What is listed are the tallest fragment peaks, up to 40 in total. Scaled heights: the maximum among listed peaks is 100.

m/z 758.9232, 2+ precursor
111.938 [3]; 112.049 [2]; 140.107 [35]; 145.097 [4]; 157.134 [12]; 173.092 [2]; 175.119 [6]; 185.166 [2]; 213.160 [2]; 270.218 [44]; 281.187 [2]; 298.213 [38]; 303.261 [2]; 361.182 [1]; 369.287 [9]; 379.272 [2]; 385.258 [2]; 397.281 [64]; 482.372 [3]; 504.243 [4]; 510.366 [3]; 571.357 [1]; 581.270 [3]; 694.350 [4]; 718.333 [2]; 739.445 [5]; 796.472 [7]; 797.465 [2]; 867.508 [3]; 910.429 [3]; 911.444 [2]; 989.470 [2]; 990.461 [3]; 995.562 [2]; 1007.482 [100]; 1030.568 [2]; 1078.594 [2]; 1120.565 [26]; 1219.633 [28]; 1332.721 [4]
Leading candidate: K(+56.03)LVIPSELGYGER [fairly high, 90%]
Matched intensity: 82%
Observed mass: 1515.832 Da
Order taken from the database: S6-E7, G9-Y10, G11-E12
Ion assignments:
111.938 [3] [none]; 112.049 [2] [none]; 140.107 [35] [none]; 145.097 [4] [none]; 157.134 [12] [a1]; 173.092 [2] [none]; 175.119 [6] [y1]; 185.166 [2] [int(LV-CO)]; 213.160 [2] [int(LV)]; 270.218 [44] [a2]; 281.187 [2] [b2-NH3]; 298.213 [38] [b2]; 303.261 [2] [none]; 361.182 [1] [y3]; 369.287 [9] [a3]; 379.272 [2] [b3-H2O]; 385.258 [2] [none]; 397.281 [64] [b3]; 482.372 [3] [a4]; 504.243 [4] [y9 2+]; 510.366 [3] [b4]; 571.357 [1] [none]; 581.270 [3] [y5]; 694.350 [4] [y6]; 718.333 [2] [none]; 739.445 [5] [none]; 796.472 [7] [none]; 797.465 [2] [none]; 867.508 [3] [none]; 910.429 [3] [y8]; 911.444 [2] [none]; 989.470 [2] [y9-H2O]; 990.461 [3] [y9-NH3]; 995.562 [2] [none]; 1007.482 [100] [y9]; 1030.568 [2] [none]; 1078.594 [2] [none]; 1120.565 [26] [y10]; 1219.633 [28] [y11]; 1332.721 [4] [y12]

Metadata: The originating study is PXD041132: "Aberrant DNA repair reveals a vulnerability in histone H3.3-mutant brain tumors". This one is from Homo sapiens. The sample: strain: U2OS; material: cells (histone gel bands from total extract). Enzymatic digestion was performed using trypsin. How were the spectra acquired? On Q Exactive HF, using HCD.